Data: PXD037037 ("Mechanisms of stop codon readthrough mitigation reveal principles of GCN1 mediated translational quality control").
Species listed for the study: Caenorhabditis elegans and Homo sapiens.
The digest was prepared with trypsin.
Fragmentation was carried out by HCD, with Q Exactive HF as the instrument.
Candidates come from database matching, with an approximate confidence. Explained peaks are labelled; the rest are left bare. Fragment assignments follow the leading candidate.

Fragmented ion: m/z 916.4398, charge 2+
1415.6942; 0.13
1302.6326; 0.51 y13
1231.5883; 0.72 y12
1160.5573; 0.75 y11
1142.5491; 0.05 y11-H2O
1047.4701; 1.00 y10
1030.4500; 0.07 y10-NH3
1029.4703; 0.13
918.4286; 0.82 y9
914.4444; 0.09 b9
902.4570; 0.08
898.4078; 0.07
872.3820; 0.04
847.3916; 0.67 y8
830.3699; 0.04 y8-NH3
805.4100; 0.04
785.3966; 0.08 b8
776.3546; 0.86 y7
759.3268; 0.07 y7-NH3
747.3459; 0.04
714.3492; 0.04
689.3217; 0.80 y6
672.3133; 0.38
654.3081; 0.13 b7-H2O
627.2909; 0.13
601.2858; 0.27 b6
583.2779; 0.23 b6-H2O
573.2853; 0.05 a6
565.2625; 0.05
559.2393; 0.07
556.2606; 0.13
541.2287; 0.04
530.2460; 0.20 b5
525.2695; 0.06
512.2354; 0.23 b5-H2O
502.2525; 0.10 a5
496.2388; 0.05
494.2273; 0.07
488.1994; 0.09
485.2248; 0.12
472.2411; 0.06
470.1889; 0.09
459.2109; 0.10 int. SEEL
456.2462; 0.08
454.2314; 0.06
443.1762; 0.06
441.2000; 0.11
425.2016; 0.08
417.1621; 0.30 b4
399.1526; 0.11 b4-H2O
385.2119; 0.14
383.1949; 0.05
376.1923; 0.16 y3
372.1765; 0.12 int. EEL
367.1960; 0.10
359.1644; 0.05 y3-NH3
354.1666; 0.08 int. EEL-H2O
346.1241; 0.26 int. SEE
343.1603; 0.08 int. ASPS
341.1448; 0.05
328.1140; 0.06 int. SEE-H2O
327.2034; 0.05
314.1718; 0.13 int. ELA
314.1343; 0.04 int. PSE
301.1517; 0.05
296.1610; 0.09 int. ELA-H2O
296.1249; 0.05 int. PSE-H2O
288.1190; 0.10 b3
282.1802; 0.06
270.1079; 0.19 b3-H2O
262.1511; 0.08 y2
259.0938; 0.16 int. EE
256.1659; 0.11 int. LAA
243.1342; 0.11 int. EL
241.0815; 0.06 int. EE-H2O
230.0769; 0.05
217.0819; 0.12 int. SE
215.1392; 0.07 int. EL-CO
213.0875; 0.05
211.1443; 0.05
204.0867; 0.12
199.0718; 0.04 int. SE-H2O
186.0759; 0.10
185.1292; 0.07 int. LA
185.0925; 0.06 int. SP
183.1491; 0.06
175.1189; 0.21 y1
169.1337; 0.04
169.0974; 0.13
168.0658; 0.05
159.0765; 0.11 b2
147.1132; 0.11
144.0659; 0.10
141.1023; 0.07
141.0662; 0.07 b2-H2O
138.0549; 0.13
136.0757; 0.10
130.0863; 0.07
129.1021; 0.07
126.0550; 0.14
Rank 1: ASEELAALEAASPSENSR, 0.99
Modified residues: none
Chemical formula: C74H122N22O32
Cleavages seen: 14 of 17
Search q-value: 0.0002
Protein's organism: Caenorhabditis elegans
Neutral mass: 1830.865 Da